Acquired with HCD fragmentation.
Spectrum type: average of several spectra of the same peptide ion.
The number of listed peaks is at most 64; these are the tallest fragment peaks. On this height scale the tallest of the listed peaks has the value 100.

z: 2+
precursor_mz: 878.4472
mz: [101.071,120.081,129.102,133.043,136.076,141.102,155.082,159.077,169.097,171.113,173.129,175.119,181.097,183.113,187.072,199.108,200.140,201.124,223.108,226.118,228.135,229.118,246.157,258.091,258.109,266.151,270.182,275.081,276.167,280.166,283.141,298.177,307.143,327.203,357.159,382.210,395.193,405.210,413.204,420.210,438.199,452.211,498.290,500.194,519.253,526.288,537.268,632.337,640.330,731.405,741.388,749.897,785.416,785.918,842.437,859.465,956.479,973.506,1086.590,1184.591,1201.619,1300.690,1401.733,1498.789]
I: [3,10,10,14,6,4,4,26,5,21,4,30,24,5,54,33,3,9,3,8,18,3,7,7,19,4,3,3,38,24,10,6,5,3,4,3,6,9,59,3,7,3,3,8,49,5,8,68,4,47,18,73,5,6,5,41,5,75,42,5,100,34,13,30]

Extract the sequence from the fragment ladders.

Precursor at m/z 878.4472 and 2+, hence neutral mass 1754.880 Da.

y ladder, read from the C-terminal end, beginning with water plus a proton (19.018):
y1 175.119: +156.101 = R
y2 276.167: +101.048 = T
y3 405.210: +129.043 = E
y4 519.253: +114.043 = N
y5 632.337: +113.084 = L/I
y6 731.405: +99.068 = V
y7 859.465: +128.060 = Q
y8 973.506: +114.041 = N
y9 1086.590: +113.084 = L/I
y10 1201.619: +115.029 = D
y11 1300.690: +99.071 = V
y12 1401.733: +101.043 = T
y13 1498.789: +97.056 = P
From the final y ion to the full peptide (MH+): 257.10 = a gap that could be A + W, or E + Q

Beginning at a proton (1.007), read the b ions from the N-terminus:
b? 187.072: +186.065 = a gap that could be W, or A + D, or E + G
b? 258.109: +71.037 = A

Reading, N- to C-terminus: [186.065]APTVDLNQVLNETR (unresolved stretches are given as masses). L = Leu or Ile.

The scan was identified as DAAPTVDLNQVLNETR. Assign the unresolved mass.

186.065: DA, 186.064 by calculation
The peptide's calculated mass is 1754.880 Da.

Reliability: 0.99
Interpreted peaks:
- 101.071: imm. Q
- 141.102: int(AP-CO)
- 159.077: a2
- 169.097: int(AP)
- 171.113: int(PT-CO)
- 173.129: int(TV-CO)
- 175.119: y1
- 181.097: int(PT-H2O)
- 183.113: int(TV-H2O)
- 187.072: b2
- 199.108: int(PT)
- 200.140: int(LN-CO)
- 201.124: int(TV)
- 228.135: int(LN)
- 229.118: int(DL)
- 258.109: b3
- 276.167: y2
- 280.166: int(PTV-H2O)
- 298.177: int(PTV)
- 327.203: int(VLN)
- 405.210: y3
- 413.204: int(PTVD)
- 438.199: b5-H2O
- 519.253: y4
- 526.288: int(PTVDL)
- 537.268: b6-H2O
- 632.337: y5
- 640.330: int(PTVDLN)
- 731.405: y6
- 741.388: y13-NH3 2+
- 749.897: y13 2+
- 785.416: y14 2+
- 785.918: y14 2+ iso1
- 842.437: y7-NH3
- 859.465: y7
- 956.479: y8-NH3
- 973.506: y8
- 1086.590: y9
- 1184.591: y10-NH3
- 1201.619: y10
- 1300.690: y11
- 1401.733: y12
- 1498.789: y13